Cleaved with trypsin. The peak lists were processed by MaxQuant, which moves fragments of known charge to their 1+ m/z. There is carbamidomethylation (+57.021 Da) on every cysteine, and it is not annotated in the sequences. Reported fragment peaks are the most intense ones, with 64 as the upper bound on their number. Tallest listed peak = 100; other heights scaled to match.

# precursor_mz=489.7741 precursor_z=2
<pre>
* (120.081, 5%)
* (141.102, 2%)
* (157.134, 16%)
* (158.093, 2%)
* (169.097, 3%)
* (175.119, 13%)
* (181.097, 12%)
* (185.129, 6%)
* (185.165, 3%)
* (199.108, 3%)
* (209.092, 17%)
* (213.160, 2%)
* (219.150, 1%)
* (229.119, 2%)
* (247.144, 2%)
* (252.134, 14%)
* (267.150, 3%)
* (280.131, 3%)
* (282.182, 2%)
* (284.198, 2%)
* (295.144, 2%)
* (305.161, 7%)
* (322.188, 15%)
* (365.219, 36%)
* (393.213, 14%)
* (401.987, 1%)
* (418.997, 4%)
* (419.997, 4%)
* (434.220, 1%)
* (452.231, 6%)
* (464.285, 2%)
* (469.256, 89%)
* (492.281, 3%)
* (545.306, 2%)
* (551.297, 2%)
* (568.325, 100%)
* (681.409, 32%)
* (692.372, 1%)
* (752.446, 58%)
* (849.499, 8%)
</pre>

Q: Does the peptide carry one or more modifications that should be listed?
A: No, nothing to report.

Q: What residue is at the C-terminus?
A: Arginine, written R.

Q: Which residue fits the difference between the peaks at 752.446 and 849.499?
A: The gap comes to 97.053. The residue that fits is proline (P), residue mass 97.053.

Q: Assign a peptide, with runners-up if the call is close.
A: EPALVFFR
Est. probability: 0.99
Other contenders: none found

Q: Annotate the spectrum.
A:
120.081: imm(F)
141.102: internal PA-CO
157.134: internal AL-CO
158.093: y1-NH3
169.097: internal PA
175.119: y1
185.129: internal AL
185.165: internal LV-CO
199.108: a2
209.092: b2-H2O
213.160: internal LV
219.150: internal VF-CO
247.144: internal VF
267.150: internal FF-CO
280.131: b3-H2O
282.182: internal PAL
284.198: internal ALV
295.144: internal FF
305.161: y2-NH3
322.188: y2
393.213: b4-H2O
452.231: y3-NH3
469.256: y3
492.281: b5-H2O
551.297: y4-NH3
568.325: y4
681.409: y5
752.446: y6
849.499: y7

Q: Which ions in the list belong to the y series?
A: y1, y2, y3, y4, y5, y6 and y7.

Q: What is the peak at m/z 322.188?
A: Ion: y2. m/z: 322.188. Corresponds to the last 2 residues (FR), charge 1+.

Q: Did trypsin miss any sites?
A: No missed sites.